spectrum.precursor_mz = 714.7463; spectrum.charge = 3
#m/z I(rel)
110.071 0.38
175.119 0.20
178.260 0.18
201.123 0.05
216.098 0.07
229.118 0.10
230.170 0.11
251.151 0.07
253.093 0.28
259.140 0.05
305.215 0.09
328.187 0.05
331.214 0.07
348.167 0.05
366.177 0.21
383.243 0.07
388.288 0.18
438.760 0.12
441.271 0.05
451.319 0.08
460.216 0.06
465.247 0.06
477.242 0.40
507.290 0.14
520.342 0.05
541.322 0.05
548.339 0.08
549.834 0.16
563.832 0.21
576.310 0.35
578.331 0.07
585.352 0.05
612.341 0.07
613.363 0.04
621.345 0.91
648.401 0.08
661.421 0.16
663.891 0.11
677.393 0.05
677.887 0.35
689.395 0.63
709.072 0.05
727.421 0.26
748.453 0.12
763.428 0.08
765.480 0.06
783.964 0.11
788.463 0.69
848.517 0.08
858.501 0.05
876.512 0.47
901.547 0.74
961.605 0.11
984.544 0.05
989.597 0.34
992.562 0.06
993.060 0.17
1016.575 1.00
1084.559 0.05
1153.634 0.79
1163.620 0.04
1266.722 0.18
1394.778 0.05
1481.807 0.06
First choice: LDK[TMTpro]SQIHDIVLVGGSTR [confident]
Modified residues: a TMTpro tag on K3; Theoretical neutral mass: 2141.2129 Da; Share of listed intensity explained: 85%; Bond coverage: 12 of 16; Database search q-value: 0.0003; Species: Mus musculus; Neutral mass: 2141.217 Da
Assignments: y10 at 1016.575 | b8^2+ at 621.345 | y11 at 1153.634 | y9 at 901.547 | y8 at 788.463 | y7 at 689.395 | b5 at 876.512 | y5 at 477.242 | H immonium at 110.071 | b9^2+ at 677.887 | y6 at 576.310 | b6 at 989.597 | internal HD at 253.093 | b10^2+ at 727.421 | b7^2+ at 563.832 | internal IHD at 366.177 | y1 at 175.119 | y12 at 1266.722 | b3 at 661.421 | b5^2+ at 438.760 | b4 at 748.453 | b11^2+ at 783.964 | a6 at 961.605 | b2 at 229.118 | tag ion at 305.215 | internal DK[TMTpro] at 548.339 | a5 at 848.517 | internal DK[TMTpro]SQ at 763.428 | internal K[TMTpro]SQ at 648.401 | b3^2+ at 331.214 | b8-H2O^2+ at 612.341 | internal SQ at 216.098 | internal IH at 251.151 | y5-NH3 at 460.216 | internal HDIV at 465.247 | y14 at 1481.807 | internal K[TMTpro]S at 520.342 | b5-H2O at 858.501 | a2 at 201.123 | y2-NH3 at 259.140 | internal DIVL at 441.271 | internal DIV at 328.187 | parent-NH3^3+ at 709.072 | y13 at 1394.778

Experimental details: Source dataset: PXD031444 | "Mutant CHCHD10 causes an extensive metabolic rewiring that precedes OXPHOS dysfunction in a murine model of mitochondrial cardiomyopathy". Sample species: Mus musculus. Sample conditions: material: heart. Peptides were generated by digestion with trypsin. Measured on Orbitrap Fusion Lumos (HCD).